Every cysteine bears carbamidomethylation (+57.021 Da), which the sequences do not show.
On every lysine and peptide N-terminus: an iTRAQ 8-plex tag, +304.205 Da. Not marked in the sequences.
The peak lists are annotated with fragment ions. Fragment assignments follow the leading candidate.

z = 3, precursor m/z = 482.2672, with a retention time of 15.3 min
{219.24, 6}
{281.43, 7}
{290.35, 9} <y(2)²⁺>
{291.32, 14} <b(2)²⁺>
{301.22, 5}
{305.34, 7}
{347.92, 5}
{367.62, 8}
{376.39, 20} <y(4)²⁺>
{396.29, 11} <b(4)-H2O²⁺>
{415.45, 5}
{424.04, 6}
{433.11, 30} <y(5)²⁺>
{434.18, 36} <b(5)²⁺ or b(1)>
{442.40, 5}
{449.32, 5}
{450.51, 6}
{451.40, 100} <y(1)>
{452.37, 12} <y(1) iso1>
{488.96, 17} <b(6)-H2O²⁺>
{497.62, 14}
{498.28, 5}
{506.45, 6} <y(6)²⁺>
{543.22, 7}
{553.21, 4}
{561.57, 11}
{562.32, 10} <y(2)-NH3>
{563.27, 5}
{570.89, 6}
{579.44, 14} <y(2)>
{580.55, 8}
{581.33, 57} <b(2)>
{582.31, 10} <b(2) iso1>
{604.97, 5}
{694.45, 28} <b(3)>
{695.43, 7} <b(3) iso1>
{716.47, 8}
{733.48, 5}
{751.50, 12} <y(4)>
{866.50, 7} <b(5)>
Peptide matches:
* EM[Oxidation]LN[Deamidated]GQK | 90%
PTMs: oxidation on M2 and deamidation on N4 | Chemical formula: C47[13C]14H105N15[15N]2O20S | Theoretical neutral mass: 1443.7853 Da | Precursor mass error: -3.8 ppm | Intensity explained: 74% | Bond coverage: 5 of 6 | From protein: Glycerol-3-phosphate dehydrogenase [NAD(+)], cytoplasmic (Gpd1, O35077) | Residues the ladder does not order: N4-G5

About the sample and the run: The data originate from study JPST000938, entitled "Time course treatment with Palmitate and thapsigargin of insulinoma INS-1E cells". Organism(s): Rattus rattus. The peptides result from digestion with trypsin. MS2 spectra: CID, acquired on LTQ Orbitrap Velos. Expect fragment mass errors of up to 0.5 m/z.